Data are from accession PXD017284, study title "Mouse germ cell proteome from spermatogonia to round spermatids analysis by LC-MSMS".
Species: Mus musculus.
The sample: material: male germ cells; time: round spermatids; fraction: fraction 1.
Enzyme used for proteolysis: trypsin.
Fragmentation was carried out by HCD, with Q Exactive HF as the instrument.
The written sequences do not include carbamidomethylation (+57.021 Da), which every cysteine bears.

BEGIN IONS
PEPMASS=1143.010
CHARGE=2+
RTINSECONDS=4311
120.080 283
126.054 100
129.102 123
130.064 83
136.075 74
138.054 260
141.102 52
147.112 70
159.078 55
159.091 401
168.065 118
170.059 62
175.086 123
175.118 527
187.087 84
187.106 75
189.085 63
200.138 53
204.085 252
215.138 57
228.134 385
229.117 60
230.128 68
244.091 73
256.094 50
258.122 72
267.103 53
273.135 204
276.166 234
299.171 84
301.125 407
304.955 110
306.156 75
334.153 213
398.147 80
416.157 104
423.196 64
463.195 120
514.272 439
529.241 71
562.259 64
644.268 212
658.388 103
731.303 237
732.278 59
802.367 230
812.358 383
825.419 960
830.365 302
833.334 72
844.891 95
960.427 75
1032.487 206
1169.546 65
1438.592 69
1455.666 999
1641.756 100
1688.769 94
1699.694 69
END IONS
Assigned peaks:
mz,ion
175.118,y1 +R
514.272,y4 +QNP
825.419,y7 +PVD
1455.666,y12
1641.756,y14 +SV
301.125,b2 +HY
416.157,b3 +D
529.241,b4 +L
644.268,b5 +D
731.303,b6 +S
830.365,b7 +V
398.147,b3-18
812.358,b7-18
273.135,a2
802.367,a7
187.106,int(SV)
229.117,int(DL)
244.091,int(DQ)
136.075,imm(Y)
159.091,imm(W)
Peptide: HYDLDSVPMTWDPVDQNPR (prob. 99%)
Modified residues: none | Monoisotopic mass: 2284.0219 Da | Intensity explained: 58% | Protein: Putative helicase MOV-10 (Mov10, P23249) | Species: Mus musculus